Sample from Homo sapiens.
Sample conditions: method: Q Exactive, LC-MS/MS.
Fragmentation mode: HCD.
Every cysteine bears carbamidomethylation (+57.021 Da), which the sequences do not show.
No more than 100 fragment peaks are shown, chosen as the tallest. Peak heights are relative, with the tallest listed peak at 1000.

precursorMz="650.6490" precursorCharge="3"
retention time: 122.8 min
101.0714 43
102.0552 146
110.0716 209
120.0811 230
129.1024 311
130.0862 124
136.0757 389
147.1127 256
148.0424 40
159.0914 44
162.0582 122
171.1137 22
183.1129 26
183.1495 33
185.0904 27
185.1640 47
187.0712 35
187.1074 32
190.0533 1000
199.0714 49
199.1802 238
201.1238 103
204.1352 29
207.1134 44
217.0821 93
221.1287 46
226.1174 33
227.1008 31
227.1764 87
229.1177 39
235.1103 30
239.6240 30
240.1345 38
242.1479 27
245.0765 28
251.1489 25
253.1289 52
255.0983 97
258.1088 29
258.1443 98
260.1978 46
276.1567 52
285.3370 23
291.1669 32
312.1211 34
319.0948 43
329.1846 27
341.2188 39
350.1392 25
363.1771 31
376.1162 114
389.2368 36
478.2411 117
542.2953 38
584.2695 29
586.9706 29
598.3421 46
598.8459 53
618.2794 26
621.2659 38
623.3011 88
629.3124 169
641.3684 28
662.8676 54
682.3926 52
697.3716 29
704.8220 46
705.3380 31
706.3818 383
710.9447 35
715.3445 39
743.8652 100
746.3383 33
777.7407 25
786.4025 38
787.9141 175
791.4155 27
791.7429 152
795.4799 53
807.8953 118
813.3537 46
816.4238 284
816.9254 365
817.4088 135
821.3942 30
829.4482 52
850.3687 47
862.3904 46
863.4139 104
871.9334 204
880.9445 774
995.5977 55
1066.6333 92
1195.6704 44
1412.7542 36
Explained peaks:
y1+: 147.1127
y2+: 276.1567
y3+: 389.2368
y5+: 682.3926
y6+: 795.4799
y8+: 995.5977
y9+: 1066.6333
y10+: 1195.6704
y10++: 598.3421
y11++: 662.8676
y12++: 706.3818
y13++: 787.9141
y14++: 816.4238
y15++: 880.9445
b1+: 190.0533
b2+: 319.0948
b3+: 376.1162
y1-H2O+: 129.1024
y1-NH3+: 130.0862
y2-H2O+: 258.1443
y12-H2O++: 697.3716
y14-NH3++: 807.8953
y15-H2O++: 871.9334
b2-CH4SO+: 255.0983
b3-CH4SO+: 312.1211
a1+: 162.0582
precursor-CH4SO+++: 629.3124
int SL-H2O: 183.1129
int EG: 187.0712
int SE-H2O: 199.0714
int LL-CO: 199.1802
int SL: 201.1238
int SE: 217.0821
int LL: 227.1764
int HL: 251.1489
Imm-E: 102.0552
Imm-H: 110.0716
Imm-Y: 136.0757
y10++ isotope: 598.8459
y14++ isotope: 816.9254
Rank 1: (+42.01)-M(+15.99)EGYSEEASLLRHLEK
Confidence in the match: very strong, 99%
Modifications: acetylation on the N-terminus and oxidation on M1
Chemical formula: C83H132N22O30S
Calculated monoisotopic mass: 1948.9200 Da
Bond coverage: 13 of 15
From protein: Synaptopodin (SYNPO, Q8N3V7)
Position in protein: 245-260
Species: Homo sapiens
Stretches of unproven order: S9-L10, R12-H13